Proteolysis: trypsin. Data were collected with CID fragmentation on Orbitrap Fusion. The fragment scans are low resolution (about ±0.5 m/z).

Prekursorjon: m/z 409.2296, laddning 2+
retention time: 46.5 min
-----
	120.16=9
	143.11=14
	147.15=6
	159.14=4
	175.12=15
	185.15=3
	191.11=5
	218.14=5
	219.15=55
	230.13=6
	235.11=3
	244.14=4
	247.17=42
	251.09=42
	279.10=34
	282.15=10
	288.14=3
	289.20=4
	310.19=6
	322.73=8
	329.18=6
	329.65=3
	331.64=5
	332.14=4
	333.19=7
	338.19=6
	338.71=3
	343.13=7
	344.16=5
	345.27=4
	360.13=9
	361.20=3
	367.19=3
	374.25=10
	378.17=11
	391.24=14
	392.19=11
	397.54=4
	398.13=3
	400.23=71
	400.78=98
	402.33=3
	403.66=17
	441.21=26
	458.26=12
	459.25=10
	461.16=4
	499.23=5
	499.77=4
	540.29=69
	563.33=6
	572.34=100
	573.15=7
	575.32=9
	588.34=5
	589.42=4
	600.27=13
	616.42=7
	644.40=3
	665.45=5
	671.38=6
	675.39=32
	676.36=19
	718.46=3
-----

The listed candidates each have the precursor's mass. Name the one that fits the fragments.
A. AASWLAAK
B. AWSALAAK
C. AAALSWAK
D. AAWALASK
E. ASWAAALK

Best fit: A

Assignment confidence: confident, 99%
Fragment matches:
143.11 → b2
147.15 → y1
159.14 → immonium W
218.14 → y2
230.13 → b3
289.20 → y3
398.13 → b4-H2O
400.23 → p-H2O++
402.33 → y4
588.34 → y5
600.27 → b6
671.38 → b7
675.39 → y6